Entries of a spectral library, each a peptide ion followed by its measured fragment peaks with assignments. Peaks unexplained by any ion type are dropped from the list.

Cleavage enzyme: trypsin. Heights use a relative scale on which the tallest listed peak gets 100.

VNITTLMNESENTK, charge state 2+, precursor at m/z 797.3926
147.11 4 y1
186.12 5 a2
187.14 4 int IT-CO
197.09 13 b2-NH3
200.14 8 int NI-CO
214.12 100 b2
215.14 5 int IT
228.13 6 int NI
244.09 3 int NE
248.16 4 y2
311.17 7 int NIT-H2O
327.20 16 b3
329.18 4 int NIT
362.20 12 y3
410.24 4 b4-H2O
411.22 4 b4-NH3
428.25 7 b4
491.25 6 y4
511.29 5 b5-H2O
578.28 18 y5
707.32 8 y6
821.36 25 y7
935.38 4 y8-NH3
952.41 35 y8
1048.47 4 y9-NH3
1065.49 17 y9
1149.52 4 y10-NH3
1166.54 21 y10
1249.57 4 y11-H2O
1250.57 6 y11-NH3
1267.59 32 y11
1380.67 6 y12
Certainty: 99%

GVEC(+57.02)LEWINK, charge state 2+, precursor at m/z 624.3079
102.05 16 immonium E
129.10 100 a2
130.09 7 y1-NH3
133.04 4 immonium C(cam)
147.11 13 y1
157.10 27 b2
159.09 5 immonium W
243.14 5 int LE
244.13 6 y2-NH3
246.13 4 int C(+57.02)L-CO
261.16 29 y2
272.07 8 int EC(+57.02)-H2O
274.12 2 int C(+57.02)L
286.14 4 b3
290.08 7 int EC(+57.02)
316.13 3 int EW
374.24 12 y3
385.16 7 int EC(+57.02)L-H2O
403.16 9 int EC(+57.02)L
429.21 2 int LEW
532.20 2 int EC(+57.02)LE
560.32 15 y4
671.35 3 y5-H2O
689.36 12 y5
802.45 13 y6
962.48 9 y7
1091.51 5 y8
Certainty: 99%

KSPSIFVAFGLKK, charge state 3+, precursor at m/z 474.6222
120.08 100 immonium F
129.10 65 y1-H2O
130.09 7 y1-NH3
143.12 8 int VA-CO
147.11 12 y1
171.11 3 int VA
185.09 6 int SP
198.12 2 b2-H2O
219.15 3 int FV-CO
242.19 2 int LK
247.14 2 int FV
257.20 2 y2-H2O
275.21 10 y2
276.13 6 int AFG
280.17 2 int PSI-H2O
298.18 7 int PSI
445.24 6 int PSIF
445.31 9 y4
495.30 3 b5-H2O
513.30 9 b5
592.38 12 y5
642.36 5 b6-H2O
660.37 7 b6
663.42 23 y6
762.49 12 y7
909.55 2 y8
Certainty: 99%

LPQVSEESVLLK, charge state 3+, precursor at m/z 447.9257
101.07 46 immonium Q
102.05 100 immonium E
129.10 36 y1-H2O
130.09 38 y1-NH3
147.11 66 y1
260.20 40 y2
300.19 16 int SVL
325.19 30 int PQV
339.20 14 b3
373.28 35 y3
438.27 26 b4
472.35 11 y4
559.38 22 y5
688.42 13 y6
Certainty: 99%

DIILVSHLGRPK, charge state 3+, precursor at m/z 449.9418
110.07 9 immonium H
185.16 9 int LV-CO
197.10 2 int SH-CO
199.18 20 int II-CO
201.12 100 a2
213.16 2 int LV
225.10 8 int SH
227.18 17 int II
229.12 15 b2
244.17 5 y2
326.24 2 int ILV
338.18 1 int SHL
457.29 12 y4
560.35 2 y10^2+
570.37 16 y5
707.43 8 y6
776.45 1 y7-H2O
794.46 16 y7
893.53 8 y8
Certainty: 99%